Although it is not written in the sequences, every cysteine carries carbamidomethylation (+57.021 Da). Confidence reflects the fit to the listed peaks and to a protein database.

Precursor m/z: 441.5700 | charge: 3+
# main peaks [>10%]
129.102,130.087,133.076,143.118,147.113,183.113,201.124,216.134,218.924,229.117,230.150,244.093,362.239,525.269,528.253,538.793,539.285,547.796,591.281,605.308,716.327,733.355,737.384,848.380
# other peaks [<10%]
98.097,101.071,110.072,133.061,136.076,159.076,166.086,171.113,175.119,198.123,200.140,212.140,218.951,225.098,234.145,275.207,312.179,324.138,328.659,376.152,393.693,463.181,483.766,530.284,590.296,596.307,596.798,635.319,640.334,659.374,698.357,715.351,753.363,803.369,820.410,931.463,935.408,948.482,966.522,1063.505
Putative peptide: IDQSK(me)PYDSKK
Est. probability: 0.90
Mods: methylation on K5 | Error: +0.3 ppm | Intensity explained: 52% | Bond coverage: 8 of 10 | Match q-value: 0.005 | Measured neutral mass: 1321.688 Da | Residues whose order the peaks leave open: S4-K5, Y7-D8
Assignments:
147.113: y1
275.207: y2
362.239: y3
640.334: y5
737.384: y6
966.522: y8
483.766: y8++
547.796: y9++
605.308: y10++
229.117: b2
129.102: y1-H2O
130.087: y1-NH3
538.793: y9-H2O++
539.285: y9-NH3++
596.307: y10-H2O++
596.798: y10-NH3++
201.124: a2
376.152: int(PYD)
463.181: int(PYDS)
591.281: int(PYDSK)
101.071: immonium Q
136.076: immonium Y

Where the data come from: Sample species: Drosophila melanogaster. The protease here was trypsin. Precursors were fragmented using HCD; instrument: Q Exactive HF.